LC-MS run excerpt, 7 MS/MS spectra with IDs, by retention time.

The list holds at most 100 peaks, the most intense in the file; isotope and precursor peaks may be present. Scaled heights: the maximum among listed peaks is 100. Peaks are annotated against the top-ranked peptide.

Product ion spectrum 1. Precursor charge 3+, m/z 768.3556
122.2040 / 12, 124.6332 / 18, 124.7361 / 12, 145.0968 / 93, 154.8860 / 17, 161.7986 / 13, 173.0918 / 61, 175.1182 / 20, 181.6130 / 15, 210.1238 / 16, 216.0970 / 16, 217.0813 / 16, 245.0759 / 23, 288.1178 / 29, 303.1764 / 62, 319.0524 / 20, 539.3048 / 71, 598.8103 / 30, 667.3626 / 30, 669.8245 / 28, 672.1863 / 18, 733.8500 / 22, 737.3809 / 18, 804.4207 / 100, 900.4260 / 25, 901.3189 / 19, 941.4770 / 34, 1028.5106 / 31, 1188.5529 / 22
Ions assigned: 175.12: y1 | 303.18: y3 | 539.30: y5 | 667.36: y6 | 804.42: y7 | 941.48: y8 | 1028.51: y9 | 900.43: y16++ | 173.09: b2 | 288.12: b3 | 669.82: y12-NH3++ | 733.85: y13-NH3++ | 145.10: a2 | 216.10: TN internal | 217.08: ES internal | 245.08: DE internal
Best match: TADESTNTQQAQSHHQHVGAR
Match probability: 0.99
Alternative assignments: n/a
Precursor error: +0.6 ppm
Intensity explained: 74%
Residues whose order the peaks leave open: T1-A2, E4-S5, T6-Q12, H17-V18, G19-A20

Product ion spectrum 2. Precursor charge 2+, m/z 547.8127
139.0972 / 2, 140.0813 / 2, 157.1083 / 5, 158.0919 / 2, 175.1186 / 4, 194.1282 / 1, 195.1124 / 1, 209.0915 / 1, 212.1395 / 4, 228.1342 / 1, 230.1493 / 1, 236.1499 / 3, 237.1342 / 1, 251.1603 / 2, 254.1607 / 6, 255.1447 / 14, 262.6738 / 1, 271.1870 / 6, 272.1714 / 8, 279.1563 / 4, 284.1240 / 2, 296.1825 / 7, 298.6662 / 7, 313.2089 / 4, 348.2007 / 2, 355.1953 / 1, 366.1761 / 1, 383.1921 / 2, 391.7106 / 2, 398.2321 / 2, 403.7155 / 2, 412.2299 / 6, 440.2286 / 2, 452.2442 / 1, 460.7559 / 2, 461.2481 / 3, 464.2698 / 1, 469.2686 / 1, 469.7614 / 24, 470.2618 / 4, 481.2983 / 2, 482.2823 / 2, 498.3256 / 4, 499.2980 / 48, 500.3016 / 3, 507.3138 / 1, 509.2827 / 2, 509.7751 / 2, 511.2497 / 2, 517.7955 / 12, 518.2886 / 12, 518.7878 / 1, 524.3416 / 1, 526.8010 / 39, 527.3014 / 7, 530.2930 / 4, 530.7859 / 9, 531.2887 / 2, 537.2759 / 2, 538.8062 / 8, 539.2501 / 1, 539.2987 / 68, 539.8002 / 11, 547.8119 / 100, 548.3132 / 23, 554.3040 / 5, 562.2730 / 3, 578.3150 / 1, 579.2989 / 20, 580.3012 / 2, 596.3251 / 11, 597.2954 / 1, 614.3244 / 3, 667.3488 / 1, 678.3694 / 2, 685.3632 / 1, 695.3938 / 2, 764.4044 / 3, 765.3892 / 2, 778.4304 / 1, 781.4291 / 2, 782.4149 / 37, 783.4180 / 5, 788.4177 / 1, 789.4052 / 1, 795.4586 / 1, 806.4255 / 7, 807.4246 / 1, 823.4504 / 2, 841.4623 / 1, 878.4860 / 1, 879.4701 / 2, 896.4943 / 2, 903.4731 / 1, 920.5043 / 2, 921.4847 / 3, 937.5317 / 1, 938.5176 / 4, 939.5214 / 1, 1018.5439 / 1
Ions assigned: 175.12: y1 | 272.17: y2 | 499.30: y4 | 614.32: y5 | 685.36: y6 | 782.41: y7 | 391.71: y7++ | 938.52: y8 | 469.76: y8++ | 313.21: b2 | 481.30: b4 | 596.33: b5 | 298.67: b5++ | 695.39: b6 | 348.20: b6++ | 823.45: b7 | 412.23: b7++ | 920.50: b8 | 460.76: b8++ | 157.11: y1-H2O | 158.09: y1-NH3 | 254.16: y2-H2O | 255.14: y2-NH3 | 597.30: y5-NH3 | 667.35: y6-H2O | 764.40: y7-H2O | 765.39: y7-NH3 | 921.48: y8-NH3 | 461.25: y8-NH3++ | 296.18: b2-NH3 | 464.27: b4-NH3 | 578.32: b5-H2O | 579.30: b5-NH3 | 678.37: b6-NH3 | 806.43: b7-NH3 | 403.72: b7-NH3++ | 903.47: b8-NH3 | 452.24: b8-NH3++ | 795.46: a7 | 538.81: prec-H2O++ | 539.30: prec-NH3++ | 547.81: prec++ | 228.13: VQ internal | 284.12: PAD internal | 383.19: PADV internal | 511.25: PADVQ internal | 470.26: y8++ iso1 | 500.30: y4 iso1 | 539.80: prec-NH3++ iso1 | 548.31: prec++ iso1 | 580.30: b5-NH3 iso1 | 783.42: y7 iso1 | 807.42: b7-NH3 iso1 | 939.52: y8 iso1
Best match: RRPADVQPR
Match probability: 0.99
Alternative assignments: n/a
Precursor error: +0.3 ppm
Intensity explained: 76%
Residues whose order the peaks leave open: none

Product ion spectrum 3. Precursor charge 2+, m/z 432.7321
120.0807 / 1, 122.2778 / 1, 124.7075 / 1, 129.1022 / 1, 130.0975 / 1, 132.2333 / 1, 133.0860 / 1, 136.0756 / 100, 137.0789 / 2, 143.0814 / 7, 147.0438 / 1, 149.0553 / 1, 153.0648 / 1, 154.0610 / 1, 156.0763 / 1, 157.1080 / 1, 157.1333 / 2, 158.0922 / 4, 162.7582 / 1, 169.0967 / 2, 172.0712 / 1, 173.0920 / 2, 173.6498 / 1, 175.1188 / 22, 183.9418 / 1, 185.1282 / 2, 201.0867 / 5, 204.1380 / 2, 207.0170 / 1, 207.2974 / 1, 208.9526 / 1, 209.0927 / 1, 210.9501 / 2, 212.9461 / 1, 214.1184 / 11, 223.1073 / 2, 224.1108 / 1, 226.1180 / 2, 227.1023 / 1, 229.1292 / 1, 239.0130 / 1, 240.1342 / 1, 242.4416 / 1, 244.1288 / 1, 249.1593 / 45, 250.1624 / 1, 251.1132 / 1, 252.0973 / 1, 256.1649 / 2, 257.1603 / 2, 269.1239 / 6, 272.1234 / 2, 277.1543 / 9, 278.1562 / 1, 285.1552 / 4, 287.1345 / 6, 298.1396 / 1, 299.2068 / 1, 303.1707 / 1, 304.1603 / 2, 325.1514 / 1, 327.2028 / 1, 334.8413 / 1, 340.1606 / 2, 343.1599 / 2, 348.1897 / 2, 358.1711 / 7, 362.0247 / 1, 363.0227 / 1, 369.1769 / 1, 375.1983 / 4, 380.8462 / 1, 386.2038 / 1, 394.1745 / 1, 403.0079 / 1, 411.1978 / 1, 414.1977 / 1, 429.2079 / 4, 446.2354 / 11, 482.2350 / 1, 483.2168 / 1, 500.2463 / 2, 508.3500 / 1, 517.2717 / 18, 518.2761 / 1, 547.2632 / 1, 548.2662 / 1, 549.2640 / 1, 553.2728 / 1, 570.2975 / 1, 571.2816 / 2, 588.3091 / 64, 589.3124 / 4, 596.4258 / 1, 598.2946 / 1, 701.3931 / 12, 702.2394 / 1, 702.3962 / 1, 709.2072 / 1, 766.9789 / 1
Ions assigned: 175.12: y1 | 304.16: y2 | 375.20: y3 | 446.24: y4 | 517.27: y5 | 588.31: y6 | 701.39: y7 | 277.15: b2 | 348.19: b3 | 157.11: y1-H2O | 158.09: y1-NH3 | 287.13: y2-NH3 | 358.17: y3-NH3 | 429.21: y4-NH3 | 500.25: y5-NH3 | 570.30: y6-H2O | 571.28: y6-NH3 | 249.16: a2 | 143.08: AA internal | 157.13: LA-CO internal | 173.09: AE-CO internal | 185.13: LA internal | 201.09: AE internal | 214.12: AAA internal | 256.16: LAA internal | 272.12: AAE internal | 285.16: AAAA internal | 327.20: LAAA internal | 343.16: AAAE internal | 136.08: immonium Y | 137.08: immonium Y iso1 | 250.16: a2 iso1 | 278.16: b2 iso1 | 518.28: y5 iso1 | 589.31: y6 iso1 | 702.40: y7 iso1
Best match: YLAAAAER
Match probability: 0.99
Alternative assignments: n/a
Precursor error: -0.5 ppm
Intensity explained: 89%
Residues whose order the peaks leave open: none

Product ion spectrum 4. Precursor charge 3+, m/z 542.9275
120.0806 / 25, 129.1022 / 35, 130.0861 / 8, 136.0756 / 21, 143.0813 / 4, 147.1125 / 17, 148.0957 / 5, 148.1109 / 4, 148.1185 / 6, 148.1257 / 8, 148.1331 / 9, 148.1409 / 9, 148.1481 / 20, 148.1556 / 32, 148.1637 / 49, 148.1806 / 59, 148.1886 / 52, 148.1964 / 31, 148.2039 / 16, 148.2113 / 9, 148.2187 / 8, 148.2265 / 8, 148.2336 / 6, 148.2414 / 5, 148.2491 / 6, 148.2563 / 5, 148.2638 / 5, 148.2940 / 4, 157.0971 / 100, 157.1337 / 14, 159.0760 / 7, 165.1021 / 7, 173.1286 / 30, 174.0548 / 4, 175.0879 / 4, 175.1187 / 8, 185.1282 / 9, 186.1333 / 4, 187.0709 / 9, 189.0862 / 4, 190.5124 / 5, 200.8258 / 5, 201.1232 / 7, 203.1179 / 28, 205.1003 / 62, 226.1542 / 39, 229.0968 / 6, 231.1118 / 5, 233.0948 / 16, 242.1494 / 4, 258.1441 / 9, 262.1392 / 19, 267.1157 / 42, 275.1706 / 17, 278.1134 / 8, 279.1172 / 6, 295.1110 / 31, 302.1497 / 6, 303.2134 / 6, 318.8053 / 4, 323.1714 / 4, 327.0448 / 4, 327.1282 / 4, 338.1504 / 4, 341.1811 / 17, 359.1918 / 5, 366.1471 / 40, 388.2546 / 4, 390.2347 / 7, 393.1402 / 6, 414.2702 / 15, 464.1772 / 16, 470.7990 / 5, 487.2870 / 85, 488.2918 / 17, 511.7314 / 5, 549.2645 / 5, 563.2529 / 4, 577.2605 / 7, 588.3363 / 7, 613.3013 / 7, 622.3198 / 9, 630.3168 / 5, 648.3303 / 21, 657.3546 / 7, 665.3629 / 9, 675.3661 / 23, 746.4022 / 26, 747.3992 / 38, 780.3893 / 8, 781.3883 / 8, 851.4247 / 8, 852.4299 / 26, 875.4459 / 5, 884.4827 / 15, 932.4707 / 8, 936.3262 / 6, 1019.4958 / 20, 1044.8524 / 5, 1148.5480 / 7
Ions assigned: 147.11: y1 | 262.14: y2 | 390.23: y3 | 487.29: y4 | 588.34: y5 | 675.37: y6 | 746.40: y7 | 875.45: y8 | 932.47: y9 | 1019.50: y10 | 1148.55: y11 | 295.11: b2 | 366.15: b3 | 129.10: y1-H2O | 130.09: y1-NH3 | 657.35: y6-H2O | 231.11: b2-CH4SO | 302.15: b3-CH4SO | 267.12: a2 | 338.15: a3 | 341.18: PKD internal | 120.08: immonium F | 488.29: y4 iso1
Best match: M[Oxidation]FALESGEASTPKDK
Match probability: 0.99
Alternative assignments: n/a
Precursor error: -0.0 ppm
Intensity explained: 30%
Residues whose order the peaks leave open: M1-F2

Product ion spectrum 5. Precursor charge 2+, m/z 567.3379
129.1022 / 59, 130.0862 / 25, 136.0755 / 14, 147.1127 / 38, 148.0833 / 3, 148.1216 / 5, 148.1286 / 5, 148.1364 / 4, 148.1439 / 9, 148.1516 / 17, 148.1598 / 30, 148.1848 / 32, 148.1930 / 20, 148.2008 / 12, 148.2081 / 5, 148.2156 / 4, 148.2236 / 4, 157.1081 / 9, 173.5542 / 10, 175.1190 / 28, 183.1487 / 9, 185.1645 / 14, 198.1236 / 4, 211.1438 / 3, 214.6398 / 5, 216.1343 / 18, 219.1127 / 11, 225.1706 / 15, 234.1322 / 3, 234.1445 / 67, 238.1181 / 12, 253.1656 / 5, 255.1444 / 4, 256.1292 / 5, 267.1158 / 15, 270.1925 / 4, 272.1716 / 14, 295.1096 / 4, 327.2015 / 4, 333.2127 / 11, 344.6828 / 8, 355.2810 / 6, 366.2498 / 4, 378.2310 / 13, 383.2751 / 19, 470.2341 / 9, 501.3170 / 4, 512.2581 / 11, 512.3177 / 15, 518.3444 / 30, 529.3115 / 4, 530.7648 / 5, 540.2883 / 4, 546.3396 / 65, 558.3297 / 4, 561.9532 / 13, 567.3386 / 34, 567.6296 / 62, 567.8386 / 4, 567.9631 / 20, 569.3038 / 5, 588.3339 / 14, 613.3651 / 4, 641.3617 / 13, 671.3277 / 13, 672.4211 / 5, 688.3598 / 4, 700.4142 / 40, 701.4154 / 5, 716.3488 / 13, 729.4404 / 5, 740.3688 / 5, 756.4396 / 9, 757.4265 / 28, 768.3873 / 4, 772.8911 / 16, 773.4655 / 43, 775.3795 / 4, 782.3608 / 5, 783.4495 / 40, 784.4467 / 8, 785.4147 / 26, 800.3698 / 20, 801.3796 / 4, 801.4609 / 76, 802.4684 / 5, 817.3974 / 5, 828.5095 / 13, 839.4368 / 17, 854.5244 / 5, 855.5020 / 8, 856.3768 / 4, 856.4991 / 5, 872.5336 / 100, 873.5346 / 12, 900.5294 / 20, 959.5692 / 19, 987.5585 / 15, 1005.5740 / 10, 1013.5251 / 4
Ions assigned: 147.11: y1 | 234.14: y2 | 333.21: y3 | 588.33: y6 | 270.19: b2 | 383.28: b3 | 546.34: b4 | 700.41: b6 | 801.46: b7 | 900.53: b8 | 987.56: b9 | 129.10: y1-H2O | 130.09: y1-NH3 | 216.13: y2-H2O | 253.17: b2-NH3 | 366.25: b3-NH3 | 529.31: b4-NH3 | 783.45: b7-H2O | 355.28: a3 | 518.34: a4 | 672.42: a6 | 773.47: a7 | 872.53: a8 | 959.57: a9 | 558.33: prec-H2O++ | 567.34: prec++ | 238.12: PGT-H2O internal | 256.13: PGT internal | 136.08: immonium Y | 567.84: prec++ iso1 | 701.42: b6 iso1 | 784.45: b7-H2O iso1 | 802.47: b7 iso1 | 873.53: a8 iso1
Best match: RLLYPGTVSK
Match probability: 0.99
Alternative assignments: n/a
Precursor error: +0.7 ppm
Intensity explained: 54%
Residues whose order the peaks leave open: R1-L2, P5-G6
Likely also present: RLLEESGVEMERPR, 3+, precursor 567.63. Ions: 175.12: y1 | 272.17: y2 | 512.32: b4 | 641.36: b5 | 688.36: y5 | 785.41: b7 | 817.40: y6 | 1013.53: b9

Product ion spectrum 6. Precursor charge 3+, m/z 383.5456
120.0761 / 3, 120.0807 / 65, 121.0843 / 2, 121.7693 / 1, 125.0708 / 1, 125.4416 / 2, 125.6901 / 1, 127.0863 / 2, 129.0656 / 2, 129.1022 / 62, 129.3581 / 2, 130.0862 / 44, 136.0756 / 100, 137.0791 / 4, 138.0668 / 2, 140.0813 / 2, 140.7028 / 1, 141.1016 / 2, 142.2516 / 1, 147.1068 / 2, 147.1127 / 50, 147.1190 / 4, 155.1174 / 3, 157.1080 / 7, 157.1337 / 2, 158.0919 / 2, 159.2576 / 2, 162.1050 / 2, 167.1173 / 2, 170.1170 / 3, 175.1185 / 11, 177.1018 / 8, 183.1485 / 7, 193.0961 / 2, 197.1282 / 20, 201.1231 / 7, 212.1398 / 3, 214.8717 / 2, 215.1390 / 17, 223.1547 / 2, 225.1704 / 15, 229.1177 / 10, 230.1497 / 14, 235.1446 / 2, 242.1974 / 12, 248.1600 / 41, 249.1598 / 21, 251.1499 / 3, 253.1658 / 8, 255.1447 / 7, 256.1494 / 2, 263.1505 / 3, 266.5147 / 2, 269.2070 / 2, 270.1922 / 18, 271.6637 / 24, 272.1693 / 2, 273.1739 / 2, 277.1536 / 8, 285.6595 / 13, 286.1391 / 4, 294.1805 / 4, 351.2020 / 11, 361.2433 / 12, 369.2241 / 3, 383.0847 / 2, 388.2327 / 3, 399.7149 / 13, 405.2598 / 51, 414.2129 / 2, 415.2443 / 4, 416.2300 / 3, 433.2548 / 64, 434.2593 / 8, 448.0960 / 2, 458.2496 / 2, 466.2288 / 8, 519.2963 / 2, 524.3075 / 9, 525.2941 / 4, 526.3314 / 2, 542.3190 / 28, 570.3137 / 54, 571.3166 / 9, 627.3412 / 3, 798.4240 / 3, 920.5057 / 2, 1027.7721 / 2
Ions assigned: 147.11: y1 | 294.18: y2 | 351.20: y3 | 466.23: y4 | 270.19: b2 | 433.25: b3 | 570.31: b4 | 285.66: b4++ | 798.42: b6 | 399.71: b6++ | 129.10: y1-H2O | 130.09: y1-NH3 | 277.15: y2-NH3 | 253.17: b2-NH3 | 127.09: b2-NH3++ | 415.24: b3-H2O | 416.23: b3-NH3 | 242.20: a2 | 405.26: a3 | 542.32: a4 | 201.12: LD-CO internal | 223.15: HL-CO internal | 229.12: LD internal | 251.15: HL internal | 286.14: LDG internal | 414.21: LYH internal | 120.08: immonium F | 136.08: immonium Y | 121.08: immonium F iso1 | 137.08: immonium Y iso1 | 434.26: b3 iso1 | 571.32: b4 iso1
Best match: RLYHLDGFK
Match probability: 0.99
Alternative assignments: n/a
Precursor error: +1.0 ppm
Intensity explained: 69%
Residues whose order the peaks leave open: R1-L2

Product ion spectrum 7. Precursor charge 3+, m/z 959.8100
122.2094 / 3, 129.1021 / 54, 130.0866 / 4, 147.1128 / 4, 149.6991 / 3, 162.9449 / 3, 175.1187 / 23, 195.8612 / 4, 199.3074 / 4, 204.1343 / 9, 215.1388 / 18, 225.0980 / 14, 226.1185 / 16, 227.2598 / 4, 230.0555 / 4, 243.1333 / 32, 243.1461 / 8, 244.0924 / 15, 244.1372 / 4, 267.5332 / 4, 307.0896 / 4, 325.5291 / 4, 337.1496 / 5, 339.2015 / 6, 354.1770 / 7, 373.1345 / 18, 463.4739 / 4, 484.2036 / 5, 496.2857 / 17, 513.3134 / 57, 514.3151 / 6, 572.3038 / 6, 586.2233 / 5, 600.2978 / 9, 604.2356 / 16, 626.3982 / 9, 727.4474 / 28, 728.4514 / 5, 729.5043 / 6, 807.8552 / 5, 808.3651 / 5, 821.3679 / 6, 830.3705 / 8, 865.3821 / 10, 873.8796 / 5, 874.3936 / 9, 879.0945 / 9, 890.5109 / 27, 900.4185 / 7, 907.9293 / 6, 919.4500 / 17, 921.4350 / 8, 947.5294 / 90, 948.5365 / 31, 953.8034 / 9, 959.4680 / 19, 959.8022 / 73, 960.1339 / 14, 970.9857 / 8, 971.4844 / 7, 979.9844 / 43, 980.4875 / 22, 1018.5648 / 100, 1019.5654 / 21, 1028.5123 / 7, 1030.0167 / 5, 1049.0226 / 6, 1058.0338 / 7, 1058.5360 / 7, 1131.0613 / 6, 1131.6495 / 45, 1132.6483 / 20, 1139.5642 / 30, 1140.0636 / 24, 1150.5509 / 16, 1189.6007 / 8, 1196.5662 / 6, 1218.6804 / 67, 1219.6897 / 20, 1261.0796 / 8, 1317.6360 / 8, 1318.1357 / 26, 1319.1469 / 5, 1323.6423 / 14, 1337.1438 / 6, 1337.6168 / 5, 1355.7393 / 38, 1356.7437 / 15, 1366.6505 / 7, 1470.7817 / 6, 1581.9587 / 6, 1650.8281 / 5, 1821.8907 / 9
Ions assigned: 175.12: y1 | 513.31: y4 | 626.40: y5 | 727.45: y6 | 890.51: y7 | 947.53: y8 | 1018.56: y9 | 1131.65: y10 | 1218.68: y11 | 1355.74: y12 | 979.98: y17++ | 1058.03: y19++ | 1139.56: y20++ | 1318.14: y23++ | 879.09: y23+++ | 243.15: b2 | 600.30: b5 | 919.45: b8 | 830.37: b14++ | 873.88: b15++ | 496.29: y4-NH3 | 970.99: y17-H2O++ | 1049.02: y19-H2O++ | 1366.65: y24-NH3++ | 226.12: b2-NH3 | 354.18: b3-H2O | 484.20: b4-NH3 | 821.37: b14-H2O++ | 865.38: b15-NH3++ | 572.30: a5 | 953.80: prec-H2O+++ | 959.80: prec+++ | 215.14: TL internal | 225.10: HS internal | 244.09: NE internal | 339.20: PLQ internal | 373.13: NEE internal | 514.32: y4 iso1 | 728.45: y6 iso1 | 948.54: y8 iso1 | 960.13: prec+++ iso1 | 971.48: y17-H2O++ iso1 | 980.49: y17++ iso1 | 1019.57: y9 iso1 | 1058.54: y19++ iso1 | 1132.65: y10 iso1 | 1140.06: y20++ iso1 | 1219.69: y11 iso1 | 1356.74: y12 iso1
Best match: KNEEVYGVHSTYDHSLAGYTLPLQR
Match probability: 0.99
Alternative assignments: n/a
Precursor error: -0.4 ppm
Intensity explained: 75%
Residues whose order the peaks leave open: K1-N2, E3-V5, G7-V8, H9-D13, P22-Q24

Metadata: Protease for the digest: trypsin. These spectra were measured on Orbitrap Fusion.